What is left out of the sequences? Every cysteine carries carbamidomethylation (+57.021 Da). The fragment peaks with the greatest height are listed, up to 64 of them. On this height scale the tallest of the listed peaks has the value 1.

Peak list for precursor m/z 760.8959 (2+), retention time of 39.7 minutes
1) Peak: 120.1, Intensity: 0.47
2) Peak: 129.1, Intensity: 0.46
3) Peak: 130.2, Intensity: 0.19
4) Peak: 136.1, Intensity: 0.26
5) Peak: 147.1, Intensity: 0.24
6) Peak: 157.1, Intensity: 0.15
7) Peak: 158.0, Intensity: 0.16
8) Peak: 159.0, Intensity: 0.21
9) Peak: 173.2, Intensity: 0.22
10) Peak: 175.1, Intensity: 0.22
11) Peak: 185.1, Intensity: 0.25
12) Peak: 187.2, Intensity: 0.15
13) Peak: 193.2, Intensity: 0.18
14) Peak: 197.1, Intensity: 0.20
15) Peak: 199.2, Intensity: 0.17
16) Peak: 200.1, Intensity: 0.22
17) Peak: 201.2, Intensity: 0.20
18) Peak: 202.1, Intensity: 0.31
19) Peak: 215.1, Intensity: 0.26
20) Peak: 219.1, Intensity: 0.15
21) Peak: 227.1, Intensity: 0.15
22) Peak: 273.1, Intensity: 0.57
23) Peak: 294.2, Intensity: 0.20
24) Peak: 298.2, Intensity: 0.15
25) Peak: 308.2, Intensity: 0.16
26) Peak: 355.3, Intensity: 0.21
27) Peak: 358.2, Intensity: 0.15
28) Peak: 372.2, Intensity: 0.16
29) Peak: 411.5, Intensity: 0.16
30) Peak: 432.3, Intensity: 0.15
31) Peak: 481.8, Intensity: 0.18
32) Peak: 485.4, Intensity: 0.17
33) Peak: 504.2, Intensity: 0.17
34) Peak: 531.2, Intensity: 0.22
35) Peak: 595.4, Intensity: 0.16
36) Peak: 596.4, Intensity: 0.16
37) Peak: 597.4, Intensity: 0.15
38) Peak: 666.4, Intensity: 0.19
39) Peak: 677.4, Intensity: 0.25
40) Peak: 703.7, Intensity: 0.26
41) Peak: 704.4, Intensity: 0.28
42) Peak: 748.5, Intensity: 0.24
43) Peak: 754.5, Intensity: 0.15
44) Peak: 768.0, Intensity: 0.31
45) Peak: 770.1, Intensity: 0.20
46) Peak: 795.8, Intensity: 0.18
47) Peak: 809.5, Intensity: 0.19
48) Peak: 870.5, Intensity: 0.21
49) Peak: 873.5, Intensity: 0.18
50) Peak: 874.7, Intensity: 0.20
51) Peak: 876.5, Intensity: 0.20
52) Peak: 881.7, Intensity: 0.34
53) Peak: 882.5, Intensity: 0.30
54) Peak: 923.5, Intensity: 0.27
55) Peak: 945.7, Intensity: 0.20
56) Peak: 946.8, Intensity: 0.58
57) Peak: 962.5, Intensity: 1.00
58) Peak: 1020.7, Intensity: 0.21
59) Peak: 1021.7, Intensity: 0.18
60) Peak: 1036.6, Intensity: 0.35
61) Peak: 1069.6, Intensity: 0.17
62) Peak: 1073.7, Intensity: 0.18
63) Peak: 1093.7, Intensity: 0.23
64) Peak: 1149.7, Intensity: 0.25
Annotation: 147.1 = y1 +K | 294.2 = y2 +F | 809.5 = y6 | 923.5 = y7 +N | 1036.6 = y8 +L | 1149.7 = y9 +L | 202.1 = b2 +NS | 273.1 = b3 +A | 372.2 = b4 +V | 485.4 = b5 +L | 129.1 = y1-H2O | 185.1 = b2-NH3 | 355.3 = b4-NH3 | 120.1 = imm F | 159.0 = imm W
Putative IDs: {"NSAVLLNNNTWFK": "99%"}
Precursor mass error: -0.7 ppm | Bonds covered: 8 of 12 | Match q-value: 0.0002 | Protein match: Tyrosine--tRNA ligase (tyrS, P57221) | Position in protein: 119-131 | Measured neutral mass: 1519.777 Da | Order not fixed by the main ion series: N1-S2, N8-W11

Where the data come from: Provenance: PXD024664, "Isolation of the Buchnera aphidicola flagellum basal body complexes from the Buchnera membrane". The material is from Buchnera aphidicola str. APS (Acyrthosiphon pisum). Conditions of this sample: strain: APS (symbiont of Acyrthosiphon pisum); material: Buchnera cells isolated from pea aphids; host: Acyrthosiphon pisum line LSR1, 4th instar. Proteins were proteolysed with trypsin. Acquisition was done on Orbitrap Fusion. Fragment tolerance: 0.5 m/z.